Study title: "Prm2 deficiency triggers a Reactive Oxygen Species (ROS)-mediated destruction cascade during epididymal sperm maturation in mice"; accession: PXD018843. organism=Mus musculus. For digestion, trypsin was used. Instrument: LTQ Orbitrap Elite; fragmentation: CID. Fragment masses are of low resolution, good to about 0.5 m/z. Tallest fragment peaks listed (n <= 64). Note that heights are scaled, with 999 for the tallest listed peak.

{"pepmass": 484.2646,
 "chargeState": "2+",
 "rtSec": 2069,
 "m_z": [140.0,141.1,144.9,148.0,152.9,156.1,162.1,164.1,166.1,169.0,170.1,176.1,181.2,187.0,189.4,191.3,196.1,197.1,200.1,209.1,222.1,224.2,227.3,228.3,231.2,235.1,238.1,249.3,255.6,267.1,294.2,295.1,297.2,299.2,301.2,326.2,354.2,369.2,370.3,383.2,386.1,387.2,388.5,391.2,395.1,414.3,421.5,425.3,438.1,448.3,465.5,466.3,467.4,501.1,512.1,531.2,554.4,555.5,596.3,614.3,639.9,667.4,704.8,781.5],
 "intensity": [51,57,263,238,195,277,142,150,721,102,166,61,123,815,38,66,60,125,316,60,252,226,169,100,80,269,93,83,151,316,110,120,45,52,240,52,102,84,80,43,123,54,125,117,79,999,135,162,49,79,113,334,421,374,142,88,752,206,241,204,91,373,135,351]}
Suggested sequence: GENLSLVVH
Conf.: secure
Modifications: none
Chemical formula: C42H70N12O14
Calculated mass: 966.5134 Da
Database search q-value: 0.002
Order taken from the database: G1-E2
Annotation: y1 = 156.1 | b2-18 = 169.0 | b2 = 187.0 | b3 = 301.2 | y3 = 354.2 | y7^2+ = 391.2 | b4 = 414.3 | y4 = 467.4 | y5 = 554.4 | y5 isotope = 555.5 | b6-18 = 596.3 | b6 = 614.3 | y6 = 667.4 | y7 = 781.5